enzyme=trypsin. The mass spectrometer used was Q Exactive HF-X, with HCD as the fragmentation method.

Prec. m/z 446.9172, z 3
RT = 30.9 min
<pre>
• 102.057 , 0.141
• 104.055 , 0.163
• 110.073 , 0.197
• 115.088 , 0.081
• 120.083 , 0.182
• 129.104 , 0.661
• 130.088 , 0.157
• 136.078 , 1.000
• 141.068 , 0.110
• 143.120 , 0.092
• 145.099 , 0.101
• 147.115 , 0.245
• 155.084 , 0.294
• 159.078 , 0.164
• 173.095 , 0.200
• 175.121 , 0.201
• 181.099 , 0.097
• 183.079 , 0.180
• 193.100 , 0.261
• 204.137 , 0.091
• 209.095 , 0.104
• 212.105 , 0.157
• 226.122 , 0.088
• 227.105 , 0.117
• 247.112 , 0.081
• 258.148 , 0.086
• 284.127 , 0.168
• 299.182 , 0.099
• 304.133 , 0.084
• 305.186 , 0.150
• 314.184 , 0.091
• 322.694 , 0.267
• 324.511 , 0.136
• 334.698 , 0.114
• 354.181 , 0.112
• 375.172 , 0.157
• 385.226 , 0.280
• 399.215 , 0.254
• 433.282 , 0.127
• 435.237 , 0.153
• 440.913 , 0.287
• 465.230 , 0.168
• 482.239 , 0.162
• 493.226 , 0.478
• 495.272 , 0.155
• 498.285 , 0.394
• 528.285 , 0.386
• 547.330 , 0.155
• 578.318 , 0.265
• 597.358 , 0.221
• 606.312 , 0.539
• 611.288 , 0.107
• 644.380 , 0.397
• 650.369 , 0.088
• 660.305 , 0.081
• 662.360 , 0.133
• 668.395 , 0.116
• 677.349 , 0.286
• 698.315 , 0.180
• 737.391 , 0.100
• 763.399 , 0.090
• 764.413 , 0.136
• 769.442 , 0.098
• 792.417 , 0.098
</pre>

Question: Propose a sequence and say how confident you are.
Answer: {"EPFHIAPNKTGK": 0.99}

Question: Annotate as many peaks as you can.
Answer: a1 = 102.057, imm H = 110.073, imm F = 120.083, y1-18 = 129.104, y1-17 = 130.088, y1 = 147.115, y2 = 204.137, b2-18 = 209.095, b2 = 227.105, y3 = 305.186, y6-17^2 = 314.184, y6^2 = 322.694, y4 = 433.282, precursor-18^3 = 440.913, b4-18 = 493.226, y5 = 547.330, b5-18 = 606.312, y6 = 644.380, b6-18 = 677.349, b7 = 792.417

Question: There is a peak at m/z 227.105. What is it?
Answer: The annotation at m/z 227.105 is b2, which stands for the first 2 residues (EP), charge 1+.

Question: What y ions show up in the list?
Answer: y1, y2, y3, y4, y5 and y6.

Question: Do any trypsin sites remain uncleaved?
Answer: 1, C-terminal to K9.

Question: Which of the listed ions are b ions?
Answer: b2 and b7.